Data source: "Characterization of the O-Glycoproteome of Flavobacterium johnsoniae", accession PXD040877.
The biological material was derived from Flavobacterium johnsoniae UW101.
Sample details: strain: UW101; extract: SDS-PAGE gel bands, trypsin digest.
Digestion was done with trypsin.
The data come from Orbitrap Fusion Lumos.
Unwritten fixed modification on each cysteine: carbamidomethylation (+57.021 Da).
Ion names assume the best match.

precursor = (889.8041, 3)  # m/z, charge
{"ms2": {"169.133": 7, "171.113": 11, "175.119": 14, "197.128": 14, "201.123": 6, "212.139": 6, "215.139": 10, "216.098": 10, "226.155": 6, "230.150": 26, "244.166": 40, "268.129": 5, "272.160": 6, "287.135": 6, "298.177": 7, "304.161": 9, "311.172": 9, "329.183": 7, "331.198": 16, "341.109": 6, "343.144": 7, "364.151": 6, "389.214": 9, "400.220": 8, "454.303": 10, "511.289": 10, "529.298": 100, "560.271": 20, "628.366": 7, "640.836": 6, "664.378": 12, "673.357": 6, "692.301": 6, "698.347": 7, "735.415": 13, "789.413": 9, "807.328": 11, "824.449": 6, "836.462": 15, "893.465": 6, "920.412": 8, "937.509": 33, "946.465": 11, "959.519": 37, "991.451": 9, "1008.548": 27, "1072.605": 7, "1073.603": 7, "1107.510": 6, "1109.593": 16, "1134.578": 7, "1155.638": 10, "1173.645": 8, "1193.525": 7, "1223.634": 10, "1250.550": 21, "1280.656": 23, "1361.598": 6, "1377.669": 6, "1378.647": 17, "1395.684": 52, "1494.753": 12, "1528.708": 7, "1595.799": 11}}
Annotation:
175.119  y1
389.214  y3
664.378  y5
735.415  y6
836.462  y7
937.509  y8
1008.548  y9
1109.593  y10
1223.634  y11
1280.656  y12
640.836  y12++
1395.684  y13
698.347  y13++
1494.753  y14
1595.799  y15
1134.578  y21++
171.113  b2
272.160  b3
959.519  b9
1072.605  b10
1173.645  b11
1377.669  y13-H2O
1378.647  y13-NH3
1155.638  b11-H2O
244.166  a3
169.133  internal PV-CO
197.128  internal PV
201.123  internal VT
212.139  internal TK-H2O
215.139  internal IT
216.098  internal NT
226.155  internal KP
230.150  internal TK
287.135  internal NTA
298.177  internal PVT
364.151  internal TFD
560.271  internal PVTFD
673.357  internal PVTFDI
1073.603  b10 isotope
Hits:
  GITKPVTFDITVN(+0.98)GNTATTAFKVDR, 99%
Modifications: deamidation on N13 | Molecular formula: C118H191N31O39 | Precursor mass error: -0.4 ppm | Bonds covered: 17 of 24 | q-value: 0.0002 | Order taken from the database: G1-I2, P5-D9, F21-K22, V23-D24